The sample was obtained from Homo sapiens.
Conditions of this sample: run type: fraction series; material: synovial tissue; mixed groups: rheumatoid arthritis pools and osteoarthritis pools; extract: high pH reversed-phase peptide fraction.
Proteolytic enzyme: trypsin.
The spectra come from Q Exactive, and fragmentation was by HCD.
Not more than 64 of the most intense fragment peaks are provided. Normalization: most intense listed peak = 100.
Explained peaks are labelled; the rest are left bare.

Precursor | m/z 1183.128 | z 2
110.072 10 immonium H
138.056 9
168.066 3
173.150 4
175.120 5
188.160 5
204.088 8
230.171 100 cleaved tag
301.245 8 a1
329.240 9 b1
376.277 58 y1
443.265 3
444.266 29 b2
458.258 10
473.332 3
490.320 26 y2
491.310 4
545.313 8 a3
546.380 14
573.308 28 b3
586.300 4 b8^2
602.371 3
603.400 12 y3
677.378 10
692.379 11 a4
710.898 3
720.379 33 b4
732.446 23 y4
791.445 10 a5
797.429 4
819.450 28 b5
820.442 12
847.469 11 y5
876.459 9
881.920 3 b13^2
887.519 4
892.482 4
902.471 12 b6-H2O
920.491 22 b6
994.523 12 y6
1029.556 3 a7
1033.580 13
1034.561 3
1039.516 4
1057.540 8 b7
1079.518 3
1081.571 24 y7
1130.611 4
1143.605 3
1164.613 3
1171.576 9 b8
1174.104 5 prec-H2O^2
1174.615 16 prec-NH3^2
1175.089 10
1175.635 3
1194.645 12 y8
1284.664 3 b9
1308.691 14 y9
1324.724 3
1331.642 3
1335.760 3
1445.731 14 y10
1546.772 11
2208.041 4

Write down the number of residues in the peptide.
Length: 16 residues.

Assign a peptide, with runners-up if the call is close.
(+229.16)-VDEFVTHNLSFDEINK(+229.16) - near certain, 99%

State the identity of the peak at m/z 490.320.
m/z 490.320 corresponds to y2, i.e. the last 2 residues (NK), charge 1+.

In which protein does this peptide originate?
Alcohol dehydrogenase class-3 (ADH5, P11766), residues 342 to 357.